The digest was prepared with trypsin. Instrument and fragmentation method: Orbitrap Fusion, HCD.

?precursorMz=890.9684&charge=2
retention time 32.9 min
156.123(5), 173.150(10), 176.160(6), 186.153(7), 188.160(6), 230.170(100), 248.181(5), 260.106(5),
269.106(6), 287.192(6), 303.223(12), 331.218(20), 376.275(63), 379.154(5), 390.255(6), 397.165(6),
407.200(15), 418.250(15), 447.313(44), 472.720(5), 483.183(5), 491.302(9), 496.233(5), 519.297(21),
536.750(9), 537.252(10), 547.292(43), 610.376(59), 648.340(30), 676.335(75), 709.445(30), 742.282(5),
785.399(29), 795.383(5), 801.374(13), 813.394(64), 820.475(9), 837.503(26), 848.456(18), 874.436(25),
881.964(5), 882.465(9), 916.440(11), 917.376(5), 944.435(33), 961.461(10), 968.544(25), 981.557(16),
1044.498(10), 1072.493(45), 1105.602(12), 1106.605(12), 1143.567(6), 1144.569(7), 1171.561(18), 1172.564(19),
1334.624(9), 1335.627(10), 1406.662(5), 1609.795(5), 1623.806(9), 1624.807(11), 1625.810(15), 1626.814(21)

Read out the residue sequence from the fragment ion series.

The precursor ion at m/z 890.9684 carries charge 2+, so its neutral mass is 1779.922 Da.

Take water plus a proton (19.018) as the start and read the y series from the C-terminus:
y1 376.275: +357.257 = K(+229.16)
y2 447.313: +71.038 = A
y3 610.376: +163.063 = Y
y4 709.445: +99.069 = V
y5 837.503: +128.058 = Q
y6 968.544: +131.041 = M
y7 1105.602: +137.058 = H
Subtracting the last y ion from MH+: 675.33 = an open gap

b ions read from the N-terminal end; the starting point is a proton (1.007):
b1 331.218: +330.211 = T with the terminal +229.16
b2 418.250: +87.032 = S
b3 547.292: +129.042 = E
b4 676.335: +129.043 = E
b5 813.394: +137.059 = H
b6 944.435: +131.041 = M
b7 1072.493: +128.058 = Q
b8 1171.561: +99.068 = V
b9 1334.624: +163.063 = Y
From the last b ion up to MH+ less water: 428.29 = a gap, perhaps A + K(+229.16)

It matches [TMT6plex]-TSEEHMQVYAK[TMT6plex], which is 1779.923 Da by calculation.

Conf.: 99%
Fragment matches:
| m/z | ion |
|---|---|
| 230.170 | intact tag |
| 260.106 | internal MQ |
| 269.106 | internal HM |
| 303.223 | a1 |
| 331.218 | b1 |
| 376.275 | y1 |
| 390.255 | a2 |
| 397.165 | internal HMQ |
| 407.200 | b5^2 |
| 418.250 | b2 |
| 447.313 | y2 |
| 472.720 | b6^2 |
| 483.183 | internal SEEH |
| 496.233 | internal HMQV |
| 519.297 | a3 |
| 536.750 | b7^2 |
| 537.252 | b7^2+i |
| 547.292 | b3 |
| 610.376 | y3 |
| 648.340 | a4 |
| 676.335 | b4 |
| 709.445 | y4 |
| 785.399 | a5 |
| 795.383 | b5-18 |
| 813.394 | b5 |
| 820.475 | y5-17 |
| 837.503 | y5 |
| 881.964 | precursor-18^2 |
| 882.465 | precursor-18^2+i |
| 916.440 | a6 |
| 944.435 | b6 |
| 968.544 | y6 |
| 1044.498 | a7 |
| 1072.493 | b7 |
| 1105.602 | y7 |
| 1106.605 | y7+i |
| 1143.567 | a8 |
| 1144.569 | a8+i |
| 1171.561 | b8 |
| 1172.564 | b8+i |
| 1334.624 | b9 |
| 1335.627 | b9+i |